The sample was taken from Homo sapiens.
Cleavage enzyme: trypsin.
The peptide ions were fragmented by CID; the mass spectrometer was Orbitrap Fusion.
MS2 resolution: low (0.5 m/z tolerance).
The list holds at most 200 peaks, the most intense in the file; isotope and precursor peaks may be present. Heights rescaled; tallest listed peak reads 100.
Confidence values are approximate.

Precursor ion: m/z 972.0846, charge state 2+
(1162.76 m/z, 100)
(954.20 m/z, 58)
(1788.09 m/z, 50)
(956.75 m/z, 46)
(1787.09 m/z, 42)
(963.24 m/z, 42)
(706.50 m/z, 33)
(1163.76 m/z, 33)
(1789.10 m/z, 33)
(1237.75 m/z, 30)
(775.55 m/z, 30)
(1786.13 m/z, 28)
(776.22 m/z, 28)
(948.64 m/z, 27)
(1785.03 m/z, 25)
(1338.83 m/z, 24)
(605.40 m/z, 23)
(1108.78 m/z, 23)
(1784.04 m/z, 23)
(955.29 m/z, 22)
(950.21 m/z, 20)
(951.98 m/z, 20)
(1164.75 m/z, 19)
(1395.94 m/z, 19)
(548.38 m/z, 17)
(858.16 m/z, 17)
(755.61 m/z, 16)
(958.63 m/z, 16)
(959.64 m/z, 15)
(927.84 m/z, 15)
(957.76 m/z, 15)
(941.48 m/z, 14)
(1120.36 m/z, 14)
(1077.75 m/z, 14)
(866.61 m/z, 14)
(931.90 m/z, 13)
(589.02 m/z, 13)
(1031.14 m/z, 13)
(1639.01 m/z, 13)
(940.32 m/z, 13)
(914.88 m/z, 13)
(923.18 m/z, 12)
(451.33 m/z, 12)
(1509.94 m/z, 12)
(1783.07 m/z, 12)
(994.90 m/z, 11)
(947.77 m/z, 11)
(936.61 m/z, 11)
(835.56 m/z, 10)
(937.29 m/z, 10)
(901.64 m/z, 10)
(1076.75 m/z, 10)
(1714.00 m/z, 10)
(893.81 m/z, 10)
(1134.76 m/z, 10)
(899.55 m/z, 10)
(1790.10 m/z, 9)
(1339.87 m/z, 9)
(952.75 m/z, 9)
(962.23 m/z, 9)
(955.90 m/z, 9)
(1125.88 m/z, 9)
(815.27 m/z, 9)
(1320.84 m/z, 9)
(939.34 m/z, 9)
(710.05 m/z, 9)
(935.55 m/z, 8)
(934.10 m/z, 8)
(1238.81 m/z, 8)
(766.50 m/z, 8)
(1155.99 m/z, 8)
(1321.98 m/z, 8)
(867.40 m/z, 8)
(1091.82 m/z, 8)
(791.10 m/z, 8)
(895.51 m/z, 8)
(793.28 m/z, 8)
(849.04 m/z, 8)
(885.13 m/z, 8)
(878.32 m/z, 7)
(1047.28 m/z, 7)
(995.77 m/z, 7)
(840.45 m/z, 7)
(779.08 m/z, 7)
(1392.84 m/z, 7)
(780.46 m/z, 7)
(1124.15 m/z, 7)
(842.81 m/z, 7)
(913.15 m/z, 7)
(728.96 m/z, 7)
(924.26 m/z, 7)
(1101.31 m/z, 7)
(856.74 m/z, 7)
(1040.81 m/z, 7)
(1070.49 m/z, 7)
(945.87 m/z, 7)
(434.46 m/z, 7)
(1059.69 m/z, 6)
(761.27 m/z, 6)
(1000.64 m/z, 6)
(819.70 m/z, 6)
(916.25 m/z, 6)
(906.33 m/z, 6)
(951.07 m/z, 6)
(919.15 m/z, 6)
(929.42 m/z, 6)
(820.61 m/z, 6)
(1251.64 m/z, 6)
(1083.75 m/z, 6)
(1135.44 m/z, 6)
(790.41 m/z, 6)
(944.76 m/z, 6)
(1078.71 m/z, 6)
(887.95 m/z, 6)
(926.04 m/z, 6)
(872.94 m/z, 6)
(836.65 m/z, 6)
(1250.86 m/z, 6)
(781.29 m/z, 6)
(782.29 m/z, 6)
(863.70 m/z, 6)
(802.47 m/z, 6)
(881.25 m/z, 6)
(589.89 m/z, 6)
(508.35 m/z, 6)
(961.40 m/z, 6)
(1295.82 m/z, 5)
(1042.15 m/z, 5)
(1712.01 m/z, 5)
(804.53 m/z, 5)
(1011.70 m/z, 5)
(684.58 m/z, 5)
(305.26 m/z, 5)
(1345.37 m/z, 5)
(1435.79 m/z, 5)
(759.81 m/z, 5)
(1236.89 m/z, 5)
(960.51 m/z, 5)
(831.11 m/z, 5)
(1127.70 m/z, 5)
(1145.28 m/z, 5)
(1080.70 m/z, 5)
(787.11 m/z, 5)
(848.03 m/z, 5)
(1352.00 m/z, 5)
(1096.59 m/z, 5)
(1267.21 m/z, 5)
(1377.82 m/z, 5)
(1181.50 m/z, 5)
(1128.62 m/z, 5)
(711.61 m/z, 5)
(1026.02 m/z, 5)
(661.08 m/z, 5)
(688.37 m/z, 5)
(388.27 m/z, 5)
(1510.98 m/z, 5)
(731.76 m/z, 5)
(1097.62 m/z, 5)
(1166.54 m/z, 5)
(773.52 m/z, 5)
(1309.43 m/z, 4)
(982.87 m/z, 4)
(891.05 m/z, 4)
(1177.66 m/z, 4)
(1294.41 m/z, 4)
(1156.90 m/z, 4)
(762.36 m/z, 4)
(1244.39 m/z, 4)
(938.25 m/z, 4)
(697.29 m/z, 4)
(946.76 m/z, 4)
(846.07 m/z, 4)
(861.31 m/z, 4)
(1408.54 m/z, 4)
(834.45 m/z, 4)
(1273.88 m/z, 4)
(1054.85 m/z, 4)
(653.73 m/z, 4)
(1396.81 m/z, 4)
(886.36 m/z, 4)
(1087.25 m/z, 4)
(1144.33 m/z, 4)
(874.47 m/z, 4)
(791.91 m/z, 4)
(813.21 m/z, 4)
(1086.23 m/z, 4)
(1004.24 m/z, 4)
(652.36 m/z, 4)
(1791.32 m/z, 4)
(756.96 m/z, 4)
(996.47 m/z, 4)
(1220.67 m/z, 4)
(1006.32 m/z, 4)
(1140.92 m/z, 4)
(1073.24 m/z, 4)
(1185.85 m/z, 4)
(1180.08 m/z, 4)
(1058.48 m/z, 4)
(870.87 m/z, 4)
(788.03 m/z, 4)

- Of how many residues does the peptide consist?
  9 residues in total.

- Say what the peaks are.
  451.33 = y1+, 548.38 = y2+, 605.40 = y3+, 706.50 = y4+, 835.56 = y5+, 948.64 = y6+, 1077.75 = y7+, 1509.94 = y8+, 755.61 = y8++, 866.61 = b2+, 1108.78 = b4+, 1237.75 = b5+, 1338.83 = b6+, 1395.94 = b7+, 1059.69 = y7-H2O+, 1320.84 = b6-H2O+, 1377.82 = b7-H2O+, 963.24 = prec-H2O++, 836.65 = y5+ isotope, 1078.71 = y7+ isotope, 1238.81 = b5+ isotope, 1321.98 = b6-H2O+ isotope, 1339.87 = b6+ isotope, 1396.81 = b7+ isotope, 1510.98 = y8+ isotope

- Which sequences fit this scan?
  (+304.21)-EK(+304.21)ELETGPK(+304.21) - 0.99